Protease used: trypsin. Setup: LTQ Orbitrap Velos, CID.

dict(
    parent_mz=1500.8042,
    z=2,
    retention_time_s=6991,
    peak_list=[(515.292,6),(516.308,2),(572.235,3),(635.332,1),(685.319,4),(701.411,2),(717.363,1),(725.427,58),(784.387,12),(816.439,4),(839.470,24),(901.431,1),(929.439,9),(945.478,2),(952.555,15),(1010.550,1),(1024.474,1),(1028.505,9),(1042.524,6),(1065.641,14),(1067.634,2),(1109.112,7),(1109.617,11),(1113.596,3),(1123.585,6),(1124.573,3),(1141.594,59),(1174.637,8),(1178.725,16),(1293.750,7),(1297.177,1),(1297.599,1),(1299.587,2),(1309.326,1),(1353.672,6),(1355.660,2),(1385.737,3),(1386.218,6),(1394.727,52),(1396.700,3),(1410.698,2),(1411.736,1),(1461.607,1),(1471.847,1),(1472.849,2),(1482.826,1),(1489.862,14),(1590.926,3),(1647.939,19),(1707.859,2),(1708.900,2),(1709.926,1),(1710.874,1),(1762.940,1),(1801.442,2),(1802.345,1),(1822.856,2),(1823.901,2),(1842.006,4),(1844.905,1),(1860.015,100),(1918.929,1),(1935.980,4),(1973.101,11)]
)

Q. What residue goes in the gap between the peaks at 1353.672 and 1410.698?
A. Measured gap 57.026 versus residue mass 57.021: a match to glycine (G).

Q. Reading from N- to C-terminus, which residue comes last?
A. R (arginine).

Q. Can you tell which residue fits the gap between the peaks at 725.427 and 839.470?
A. It works out to 114.043, which fits asparagine (N) (residue mass 114.043).

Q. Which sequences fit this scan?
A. IVPVEDMPFLPDGTPVDIILNPLGVPSR
Match confidence: 0.99
Could also be: none in contention

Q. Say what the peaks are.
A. y5 = 515.292, internal PVEDM = 572.235, b6-H2O = 635.332, y7 = 725.427, b7 = 784.387, y8 = 839.470, y9 = 952.555, b9 = 1028.505, y10 = 1065.641, y21++ = 1109.112, y21++ M+1 = 1109.617, a10 = 1113.596, b10-H2O = 1123.585, b10 = 1141.594, y22++ = 1174.637, y11 = 1178.725, y12 = 1293.750, b12 = 1353.672, y26-NH3++ = 1386.218, y26++ = 1394.727, b13 = 1410.698, y14-H2O = 1471.847, y14-NH3 = 1472.849, y14 = 1489.862, y15 = 1590.926, y16 = 1647.939, b16 = 1707.859, y18-H2O = 1842.006, y18 = 1860.015, b18 = 1935.980, y19 = 1973.101

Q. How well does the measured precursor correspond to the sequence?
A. The calculated value is m/z 1500.8094, and the resulting error is -3.4 ppm.